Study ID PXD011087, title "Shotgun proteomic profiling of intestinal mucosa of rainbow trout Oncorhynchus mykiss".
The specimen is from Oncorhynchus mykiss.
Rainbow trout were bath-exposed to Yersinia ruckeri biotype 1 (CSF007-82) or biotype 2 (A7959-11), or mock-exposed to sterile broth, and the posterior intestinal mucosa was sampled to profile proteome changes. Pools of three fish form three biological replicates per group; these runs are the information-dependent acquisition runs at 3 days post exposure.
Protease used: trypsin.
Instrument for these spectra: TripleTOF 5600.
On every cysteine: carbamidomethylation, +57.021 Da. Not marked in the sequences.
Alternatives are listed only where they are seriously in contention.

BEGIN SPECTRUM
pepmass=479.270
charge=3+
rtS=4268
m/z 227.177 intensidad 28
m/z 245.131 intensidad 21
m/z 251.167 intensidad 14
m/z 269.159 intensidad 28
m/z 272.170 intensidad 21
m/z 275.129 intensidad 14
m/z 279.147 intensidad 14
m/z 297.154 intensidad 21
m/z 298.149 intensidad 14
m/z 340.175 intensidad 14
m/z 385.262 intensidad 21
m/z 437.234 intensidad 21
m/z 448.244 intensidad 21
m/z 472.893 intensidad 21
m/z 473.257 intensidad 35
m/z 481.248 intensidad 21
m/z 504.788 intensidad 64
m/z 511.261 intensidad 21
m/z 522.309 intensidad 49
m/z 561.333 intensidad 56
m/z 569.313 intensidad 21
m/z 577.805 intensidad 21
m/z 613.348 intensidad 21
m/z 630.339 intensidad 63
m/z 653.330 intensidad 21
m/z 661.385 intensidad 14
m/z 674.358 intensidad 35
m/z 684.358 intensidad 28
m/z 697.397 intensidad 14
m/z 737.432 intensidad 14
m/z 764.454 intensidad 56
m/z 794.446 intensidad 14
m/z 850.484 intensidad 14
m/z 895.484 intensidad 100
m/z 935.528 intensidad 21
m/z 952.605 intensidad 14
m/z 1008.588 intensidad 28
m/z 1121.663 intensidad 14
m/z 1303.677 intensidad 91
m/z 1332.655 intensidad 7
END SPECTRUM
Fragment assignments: y2 +PR = 272.170 | y3 +L = 385.262 | y4 +H = 522.309 | y6 +EL = 764.454 | y7 +M = 895.484 | y7^2 = 448.244 | y8^2 +L = 504.788 | y9 +L = 1121.663 | y9^2 = 561.333 | y11^2 +SI = 661.385 | b3-H2O = 297.154
Candidate sequences:
#1 NSILLMELHLPR (probable, 90%)
Mods: none
Molecular formula: C64H110N18O17S
Matched intensity: 39%
Backbone bonds with an ion: 8 of 11
Measured neutral mass: 1434.788 Da
Residues the ladder does not order: S2-I3, E7-L8, P11-R12